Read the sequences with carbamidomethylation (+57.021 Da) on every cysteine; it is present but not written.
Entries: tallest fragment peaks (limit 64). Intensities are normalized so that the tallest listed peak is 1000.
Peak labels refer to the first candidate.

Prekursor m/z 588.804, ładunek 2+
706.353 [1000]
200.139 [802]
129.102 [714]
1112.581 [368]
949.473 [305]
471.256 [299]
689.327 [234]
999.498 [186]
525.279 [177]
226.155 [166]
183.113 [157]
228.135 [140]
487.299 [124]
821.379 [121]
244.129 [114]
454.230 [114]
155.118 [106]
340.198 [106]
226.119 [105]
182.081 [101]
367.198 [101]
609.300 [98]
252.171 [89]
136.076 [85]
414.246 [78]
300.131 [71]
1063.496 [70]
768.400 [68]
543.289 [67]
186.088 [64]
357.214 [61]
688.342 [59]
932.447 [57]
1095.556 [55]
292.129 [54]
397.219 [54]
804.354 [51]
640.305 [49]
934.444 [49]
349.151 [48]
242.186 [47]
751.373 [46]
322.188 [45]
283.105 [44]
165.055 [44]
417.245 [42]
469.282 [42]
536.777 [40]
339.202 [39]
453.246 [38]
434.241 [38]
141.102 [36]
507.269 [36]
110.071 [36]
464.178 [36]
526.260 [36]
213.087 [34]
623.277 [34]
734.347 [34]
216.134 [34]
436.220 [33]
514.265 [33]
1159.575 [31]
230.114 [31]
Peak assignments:
- 136.076: imm. Y
- 182.081: y1
- 186.088: internal GQ
- 200.139: a2
- 213.087: internal DP
- 216.134: internal KD-28
- 226.155: internal PK
- 228.135: b2
- 242.186: internal LK
- 244.129: internal KD
- 292.129: y2-18
- 300.131: internal NGQ
- 339.202: b3-17
- 340.198: internal PKN
- 349.151: y3-18
- 357.214: internal LKD
- 397.219: b7-17^2+
- 434.241: b8^2+
- 453.246: b4-18
- 454.230: b4-17
- 464.178: y4-17
- 471.256: b4
- 525.279: internal PKNGQ
- 609.300: y5
- 689.327: y6-17
- 706.353: y6
- 804.354: y7-17
- 821.379: y7
- 932.447: y8-17
- 949.473: y8
Proposed peptide: NLKDPKNGQY (99%)
Mods: none | Elemental formula: C51H81N15O17 | Theoretical neutral mass: 1175.5935 Da | Matched intensity: 60% | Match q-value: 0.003 | Organism: Caenorhabditis elegans | Neutral mass: 1175.593 Da | Termini: one end was not made by the enzyme

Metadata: The sample is from Caenorhabditis elegans. The study asks whether the disordered C-terminal domain of the synaptonemal complex protein SYP-4 carries phosphorylation sites that regulate meiotic crossovers in C. elegans. HA-tagged SYP-4 was immunoprecipitated from meiotic nuclei of synchronised young adults (three biological replicates; two trypsin-digested, one chymotrypsin-digested) and analysed for phosphosites. There are no treatment or genotype comparisons. For digestion, chymotrypsin was used.